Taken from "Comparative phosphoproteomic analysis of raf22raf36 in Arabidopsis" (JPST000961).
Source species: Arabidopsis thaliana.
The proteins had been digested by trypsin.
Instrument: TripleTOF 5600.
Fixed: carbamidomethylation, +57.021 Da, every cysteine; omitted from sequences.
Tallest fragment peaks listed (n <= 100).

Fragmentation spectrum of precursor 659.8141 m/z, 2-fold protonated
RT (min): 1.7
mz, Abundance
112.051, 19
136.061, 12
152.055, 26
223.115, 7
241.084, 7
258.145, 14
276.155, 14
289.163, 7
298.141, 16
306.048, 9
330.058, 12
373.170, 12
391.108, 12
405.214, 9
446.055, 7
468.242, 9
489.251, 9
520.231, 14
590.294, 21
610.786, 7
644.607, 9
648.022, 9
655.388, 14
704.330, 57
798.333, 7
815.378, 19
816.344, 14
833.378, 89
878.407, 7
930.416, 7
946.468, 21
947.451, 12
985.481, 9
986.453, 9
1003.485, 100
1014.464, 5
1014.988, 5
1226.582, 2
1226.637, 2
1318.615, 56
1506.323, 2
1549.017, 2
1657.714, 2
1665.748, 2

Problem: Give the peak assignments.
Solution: 289.163 (y2 +NR), 489.251 (y4 +EA), 590.294 (y5 +T), 704.330 (y6 +N), 833.378 (y7 +E), 946.468 (y8 +L), 1003.485 (y9 +G), 373.170 (b4), 815.378 (y7-H2O), 816.344 (y7-NH3), 985.481 (y9-H2O), 986.453 (y9-NH3), 298.141 (b3-H2O), 468.242 (b5-H2O), 258.145 (internal SIG)

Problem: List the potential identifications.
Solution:
  DSIGLENTEANR, 0.99

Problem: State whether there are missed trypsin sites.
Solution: The peptide contains none.

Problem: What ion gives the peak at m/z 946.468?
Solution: That's y8 at m/z 946.468, in other words the last 8 residues (LENTEANR), charge 1+.

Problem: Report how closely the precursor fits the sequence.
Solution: Calculated m/z: 659.8153; error: -1.8 ppm.